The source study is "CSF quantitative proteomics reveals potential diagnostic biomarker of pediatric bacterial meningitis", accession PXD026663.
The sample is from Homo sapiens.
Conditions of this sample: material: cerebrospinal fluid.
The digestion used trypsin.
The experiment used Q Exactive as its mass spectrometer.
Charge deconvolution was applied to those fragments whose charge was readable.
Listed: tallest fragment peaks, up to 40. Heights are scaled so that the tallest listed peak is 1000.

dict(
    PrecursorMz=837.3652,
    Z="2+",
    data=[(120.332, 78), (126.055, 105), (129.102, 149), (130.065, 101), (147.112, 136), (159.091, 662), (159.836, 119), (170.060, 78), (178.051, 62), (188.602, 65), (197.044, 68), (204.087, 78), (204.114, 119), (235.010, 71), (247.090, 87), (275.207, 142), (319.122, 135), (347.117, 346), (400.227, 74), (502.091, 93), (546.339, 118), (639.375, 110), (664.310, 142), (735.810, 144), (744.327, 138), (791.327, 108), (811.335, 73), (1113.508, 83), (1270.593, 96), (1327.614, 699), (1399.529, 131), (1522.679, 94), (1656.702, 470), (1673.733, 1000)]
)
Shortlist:
#1 WC[+57.0215]GTTEDYDRDKK (very high)
PTMs: carbamidomethylation on C2; Share of listed intensity explained: 65%; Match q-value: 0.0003; Observed mass: 1672.716 Da; Residues the ladder does not order: T4-D9, R10-D11
Fragment ions:
1673.733 → precursor
1327.614 → y11
159.091 → Imm-W
347.117 → b2
129.102 → y1-H2O
735.810 → y12-NH3²⁺
275.207 → y2
664.310 → y11²⁺
744.327 → y12²⁺
147.112 → y1
319.122 → a2
1399.529 → b11
546.339 → y4
1270.593 → y10